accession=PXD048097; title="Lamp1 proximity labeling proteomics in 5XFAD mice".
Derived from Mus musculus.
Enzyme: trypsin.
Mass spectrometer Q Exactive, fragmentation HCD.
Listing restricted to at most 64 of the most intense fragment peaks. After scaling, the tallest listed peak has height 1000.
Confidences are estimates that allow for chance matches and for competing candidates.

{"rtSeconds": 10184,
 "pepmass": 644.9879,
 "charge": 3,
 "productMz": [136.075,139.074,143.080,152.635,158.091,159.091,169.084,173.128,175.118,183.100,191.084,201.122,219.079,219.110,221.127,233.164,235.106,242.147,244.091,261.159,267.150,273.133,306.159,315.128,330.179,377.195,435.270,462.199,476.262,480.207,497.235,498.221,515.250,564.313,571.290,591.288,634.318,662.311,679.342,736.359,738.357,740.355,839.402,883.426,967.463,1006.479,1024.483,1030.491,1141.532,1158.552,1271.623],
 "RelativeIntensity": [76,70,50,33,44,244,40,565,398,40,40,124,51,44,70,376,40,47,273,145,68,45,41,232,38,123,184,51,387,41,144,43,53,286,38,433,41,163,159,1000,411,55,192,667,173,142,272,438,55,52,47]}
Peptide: SIDQAFLQFFGDEFLR, high, 99%
Modified residues: none; Calculated monoisotopic mass: 1931.9418 Da; Cleavages seen: 11 of 15; Source protein: Protein SCAI (Scai, Q8C8N2); Protein's organism: Mus musculus; Precursor neutral mass: 1931.942 Da; Residues whose order the peaks leave open: S1-I2, D3-A5, F14-L15
Peak assignments:
* 158.091 = y1-NH3
* 173.128 = a2
* 175.118 = y1
* 201.122 = b2
* 219.110 = int AF
* 242.147 = int LQ
* 244.091 = int DQ
* 315.128 = int DQA
* 435.270 = y3
* 462.199 = int DQAF
* 497.235 = b5-H2O
* 498.221 = b5-NH3
* 515.250 = b5
* 564.313 = y4
* 634.318 = a6
* 662.311 = b6
* 679.342 = y5
* 736.359 = y6
* 883.426 = y7
* 1030.491 = y8
* 1141.532 = y9-NH3
* 1158.552 = y9
* 1271.623 = y10
Further peaks fit a co-eluting peptide: LFSMENWGGATFDVAMR/3 at m/z 644.63, with b2 261.159, y2 306.159, y3 377.195, y4 476.262, y5 591.288, y6 738.357, y7 839.402, y9 967.463, y10 1024.483